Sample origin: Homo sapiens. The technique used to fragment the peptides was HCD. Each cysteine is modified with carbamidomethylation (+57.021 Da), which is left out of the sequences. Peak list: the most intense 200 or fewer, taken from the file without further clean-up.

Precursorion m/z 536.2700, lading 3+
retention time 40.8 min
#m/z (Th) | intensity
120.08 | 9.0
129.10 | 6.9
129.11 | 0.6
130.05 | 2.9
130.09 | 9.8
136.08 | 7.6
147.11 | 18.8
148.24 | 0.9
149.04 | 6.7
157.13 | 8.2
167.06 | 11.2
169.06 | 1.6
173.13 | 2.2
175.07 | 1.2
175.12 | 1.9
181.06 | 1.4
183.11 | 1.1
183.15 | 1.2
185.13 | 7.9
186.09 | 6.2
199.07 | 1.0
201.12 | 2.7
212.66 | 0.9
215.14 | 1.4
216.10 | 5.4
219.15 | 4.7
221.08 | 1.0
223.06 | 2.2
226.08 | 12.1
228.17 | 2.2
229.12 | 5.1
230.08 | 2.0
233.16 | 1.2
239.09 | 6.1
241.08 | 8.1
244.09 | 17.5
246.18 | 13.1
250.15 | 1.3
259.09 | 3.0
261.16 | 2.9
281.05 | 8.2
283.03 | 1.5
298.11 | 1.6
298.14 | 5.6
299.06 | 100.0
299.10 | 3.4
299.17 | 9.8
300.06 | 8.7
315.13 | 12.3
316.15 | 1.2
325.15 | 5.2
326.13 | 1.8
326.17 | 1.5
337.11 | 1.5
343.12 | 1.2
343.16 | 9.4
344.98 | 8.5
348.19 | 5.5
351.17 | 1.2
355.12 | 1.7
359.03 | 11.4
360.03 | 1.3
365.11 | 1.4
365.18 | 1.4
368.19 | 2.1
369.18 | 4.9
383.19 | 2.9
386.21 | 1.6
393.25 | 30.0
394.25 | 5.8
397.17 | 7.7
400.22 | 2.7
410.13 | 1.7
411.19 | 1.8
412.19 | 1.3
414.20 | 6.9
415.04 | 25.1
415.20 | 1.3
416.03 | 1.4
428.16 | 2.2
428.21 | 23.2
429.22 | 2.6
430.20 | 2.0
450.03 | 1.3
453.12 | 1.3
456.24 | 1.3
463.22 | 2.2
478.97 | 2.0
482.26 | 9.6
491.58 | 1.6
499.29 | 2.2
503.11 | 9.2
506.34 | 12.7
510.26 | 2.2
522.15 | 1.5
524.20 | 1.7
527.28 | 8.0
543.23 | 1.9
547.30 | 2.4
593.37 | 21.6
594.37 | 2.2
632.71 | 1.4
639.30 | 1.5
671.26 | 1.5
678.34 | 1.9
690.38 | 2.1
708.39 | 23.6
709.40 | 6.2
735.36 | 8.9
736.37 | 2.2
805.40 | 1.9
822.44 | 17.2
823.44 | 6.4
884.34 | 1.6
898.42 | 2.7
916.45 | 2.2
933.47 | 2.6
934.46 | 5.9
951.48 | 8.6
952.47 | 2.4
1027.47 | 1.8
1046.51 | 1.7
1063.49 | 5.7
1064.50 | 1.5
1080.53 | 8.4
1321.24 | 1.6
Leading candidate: IANEVEENDSIFVK (99%)
PTMs: none
Calculated mass: 1605.7886 Da
Error: -0.3 ppm
Cleavages seen: 12 of 13
Protein: Fanconi anemia group D2 protein (FANCD2, Q9BXW9)
Position in protein: 37-50
Protein's organism: Homo sapiens
Precursor neutral mass: 1605.788 Da
Peak assignments:
147.11 → y1+
246.18 → y2+
393.25 → y3+
506.34 → y4+
593.37 → y5+
708.39 → y6+
822.44 → y7+
951.48 → y8+
1080.53 → y9+
185.13 → b2+
299.17 → b3+
428.21 → b4+
527.28 → b5+
129.10 → y1-H2O+
130.09 → y1-NH3+
228.17 → y2-H2O+
690.38 → y6-H2O+
933.47 → y8-H2O+
934.46 → y8-NH3+
1063.49 → y9-NH3+
411.19 → b4-NH3+
510.26 → b5-NH3+
639.30 → b6-NH3+
157.13 → a2+
400.22 → a4+
499.29 → a5+
298.14 → DSI-H2O internal
315.13 → ANE internal
316.15 → DSI internal
325.15 → NEV-H2O internal
343.16 → NEV internal
348.19 → SIF internal
414.20 → ANEV internal
430.20 → NDSI internal
463.22 → DSIF internal
120.08 → F immonium
394.25 → y3+ iso1
415.20 → ANEV internal iso1
429.22 → b4+ iso1
594.37 → y5+ iso1
709.40 → y6+ iso1
823.44 → y7+ iso1
1064.50 → y9-NH3+ iso1